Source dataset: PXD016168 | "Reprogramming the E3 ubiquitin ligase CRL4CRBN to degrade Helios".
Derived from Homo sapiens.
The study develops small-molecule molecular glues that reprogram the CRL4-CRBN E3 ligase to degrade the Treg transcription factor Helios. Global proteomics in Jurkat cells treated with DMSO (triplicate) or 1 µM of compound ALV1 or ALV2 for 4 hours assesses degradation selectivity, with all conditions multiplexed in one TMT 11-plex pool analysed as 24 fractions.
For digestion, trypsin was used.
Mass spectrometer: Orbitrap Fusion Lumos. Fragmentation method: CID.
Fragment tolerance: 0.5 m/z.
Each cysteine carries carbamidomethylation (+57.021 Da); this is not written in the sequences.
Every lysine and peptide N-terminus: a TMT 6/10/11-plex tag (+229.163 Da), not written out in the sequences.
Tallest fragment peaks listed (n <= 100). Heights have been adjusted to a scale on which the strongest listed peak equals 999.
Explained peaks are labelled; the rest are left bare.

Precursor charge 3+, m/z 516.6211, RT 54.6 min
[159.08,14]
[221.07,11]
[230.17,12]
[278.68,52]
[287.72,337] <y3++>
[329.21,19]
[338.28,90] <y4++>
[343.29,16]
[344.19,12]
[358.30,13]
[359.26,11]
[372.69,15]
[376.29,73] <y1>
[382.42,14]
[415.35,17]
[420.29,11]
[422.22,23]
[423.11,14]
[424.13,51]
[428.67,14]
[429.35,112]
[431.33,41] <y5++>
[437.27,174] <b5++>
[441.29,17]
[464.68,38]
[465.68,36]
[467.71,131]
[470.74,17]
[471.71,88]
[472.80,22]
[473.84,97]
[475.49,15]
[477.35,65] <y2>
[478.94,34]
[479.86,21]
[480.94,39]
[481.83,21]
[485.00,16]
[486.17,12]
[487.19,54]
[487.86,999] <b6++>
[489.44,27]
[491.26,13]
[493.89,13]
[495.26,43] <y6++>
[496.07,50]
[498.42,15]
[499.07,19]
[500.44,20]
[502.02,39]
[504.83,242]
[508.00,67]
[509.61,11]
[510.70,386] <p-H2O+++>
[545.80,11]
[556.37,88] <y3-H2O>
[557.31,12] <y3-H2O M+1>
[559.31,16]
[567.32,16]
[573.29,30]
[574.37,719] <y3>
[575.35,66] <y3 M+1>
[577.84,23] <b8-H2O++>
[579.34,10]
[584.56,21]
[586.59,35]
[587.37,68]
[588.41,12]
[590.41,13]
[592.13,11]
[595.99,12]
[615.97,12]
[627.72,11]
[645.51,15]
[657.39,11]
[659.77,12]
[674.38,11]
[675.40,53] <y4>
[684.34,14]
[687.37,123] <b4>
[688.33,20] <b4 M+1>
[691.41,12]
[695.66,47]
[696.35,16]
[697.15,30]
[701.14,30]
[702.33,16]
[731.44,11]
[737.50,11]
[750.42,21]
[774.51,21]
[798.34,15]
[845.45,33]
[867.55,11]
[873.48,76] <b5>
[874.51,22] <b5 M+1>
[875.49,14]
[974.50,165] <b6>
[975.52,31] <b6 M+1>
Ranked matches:
- EEAQWTPTK	0.99
PTMs: only the fixed ones; Chemical formula: C64[13C]8H112N14[15N]2O21; Monoisotopic mass: 1546.8397 Da; Cleavages seen: 6 of 8; Taxon: Homo sapiens; Order taken from the database: E1-A3